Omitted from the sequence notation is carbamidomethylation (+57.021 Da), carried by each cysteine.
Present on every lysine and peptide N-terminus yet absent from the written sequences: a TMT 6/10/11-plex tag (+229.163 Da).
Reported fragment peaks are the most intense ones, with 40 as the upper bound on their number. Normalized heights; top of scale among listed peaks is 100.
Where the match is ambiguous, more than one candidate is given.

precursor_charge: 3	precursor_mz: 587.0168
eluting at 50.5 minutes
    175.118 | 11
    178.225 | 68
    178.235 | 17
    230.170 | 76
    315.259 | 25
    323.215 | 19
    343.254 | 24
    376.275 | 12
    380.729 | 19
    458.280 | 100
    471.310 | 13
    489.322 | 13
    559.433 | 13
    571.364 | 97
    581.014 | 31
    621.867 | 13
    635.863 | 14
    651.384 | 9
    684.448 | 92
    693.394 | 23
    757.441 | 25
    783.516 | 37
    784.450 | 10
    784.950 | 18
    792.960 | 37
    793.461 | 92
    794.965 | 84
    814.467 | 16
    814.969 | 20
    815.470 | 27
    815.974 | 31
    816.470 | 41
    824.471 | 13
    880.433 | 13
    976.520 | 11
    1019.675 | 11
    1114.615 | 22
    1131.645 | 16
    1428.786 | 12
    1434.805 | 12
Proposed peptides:
1. IDLIVSEDRP(ox)K [90%]
PTMs: oxidation on P10 | Elemental formula: C72[13C]8H137N17[15N]2O24 | Monoisotopic mass: 1758.0293 Da | Precursor mass error: -0.4 ppm | Cleavages seen: 9 of 10 | Stretches of unproven order: S6-E7
Marked peaks: 376.275 = y1; 489.322 = y2; 323.215 = y3++; 380.729 = y4++; 976.520 = y6; 651.384 = y9++; 343.254 = b1; 458.280 = b2; 571.364 = b3; 684.448 = b4; 783.516 = b5; 1114.615 = b8; 635.863 = b9++; 471.310 = y2-H2O; 315.259 = a1; 581.014 = parent-H2O+++; 230.170 = whole tag

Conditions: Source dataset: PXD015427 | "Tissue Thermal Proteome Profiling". organism=Rattus norvegicus. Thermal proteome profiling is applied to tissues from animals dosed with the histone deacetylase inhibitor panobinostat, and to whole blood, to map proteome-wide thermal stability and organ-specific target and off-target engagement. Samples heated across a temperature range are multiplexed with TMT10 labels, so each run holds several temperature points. enzyme=trypsin. The instrument in this experiment was Q Exactive; ions were fragmented by HCD.